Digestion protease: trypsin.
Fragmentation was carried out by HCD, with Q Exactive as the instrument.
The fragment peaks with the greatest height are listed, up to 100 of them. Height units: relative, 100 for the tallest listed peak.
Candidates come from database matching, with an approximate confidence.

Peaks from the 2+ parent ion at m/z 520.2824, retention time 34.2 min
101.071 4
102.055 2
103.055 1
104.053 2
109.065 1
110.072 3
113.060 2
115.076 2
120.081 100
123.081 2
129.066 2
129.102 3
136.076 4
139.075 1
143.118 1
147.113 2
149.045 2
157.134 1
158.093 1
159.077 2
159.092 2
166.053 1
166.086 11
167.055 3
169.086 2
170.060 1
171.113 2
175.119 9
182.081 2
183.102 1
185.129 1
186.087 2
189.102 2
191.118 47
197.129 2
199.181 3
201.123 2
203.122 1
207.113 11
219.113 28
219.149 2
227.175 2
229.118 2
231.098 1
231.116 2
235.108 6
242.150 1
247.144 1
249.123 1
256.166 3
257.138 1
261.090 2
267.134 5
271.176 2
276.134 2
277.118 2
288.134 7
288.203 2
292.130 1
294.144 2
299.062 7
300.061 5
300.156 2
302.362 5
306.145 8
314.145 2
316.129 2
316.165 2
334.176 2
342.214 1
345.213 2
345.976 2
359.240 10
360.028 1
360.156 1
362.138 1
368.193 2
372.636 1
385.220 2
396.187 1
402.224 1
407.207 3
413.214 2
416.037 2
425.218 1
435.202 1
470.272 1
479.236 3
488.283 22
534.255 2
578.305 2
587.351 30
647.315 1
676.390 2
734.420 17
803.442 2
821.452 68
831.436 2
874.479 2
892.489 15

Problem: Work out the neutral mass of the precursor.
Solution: The neutral mass is 1038.550 Da, from (m/z − 1.00728) × 2.

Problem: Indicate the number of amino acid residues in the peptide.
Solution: It contains 9 residues.

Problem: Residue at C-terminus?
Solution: R (arginine).

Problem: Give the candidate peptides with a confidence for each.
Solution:
#1 FASFVEAIR - 99%

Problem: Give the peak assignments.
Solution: 102.055 -> imm(E), 120.081 -> imm(F), 157.134 -> internal-AI-CO, 158.093 -> y1-NH3, 159.077 -> internal-AS, 175.119 -> y1, 185.129 -> internal-AI, 191.118 -> a2, 201.123 -> internal-VE-CO, 207.113 -> internal-SF-CO, 219.113 -> b2, 219.149 -> internal-FV-CO, 229.118 -> internal-VE, 235.108 -> internal-SF, 247.144 -> internal-FV, 271.176 -> y2-NH3, 288.134 -> b3-H2O, 288.203 -> y2, 300.156 -> internal-VEA, 306.145 -> b3, 316.165 -> internal-SFV-H2O, 334.176 -> internal-SFV, 342.214 -> y3-NH3, 359.240 -> y3, 402.224 -> y7-H2O++, 435.202 -> b4-H2O, 470.272 -> y4-H2O, 488.283 -> y4, 587.351 -> y5, 734.420 -> y6, 803.442 -> y7-H2O, 821.452 -> y7, 874.479 -> y8-H2O, 892.489 -> y8

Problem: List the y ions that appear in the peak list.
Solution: y1, y2, y3, y4, y5, y6, y7 and y8.

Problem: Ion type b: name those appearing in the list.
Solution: b2 and b3.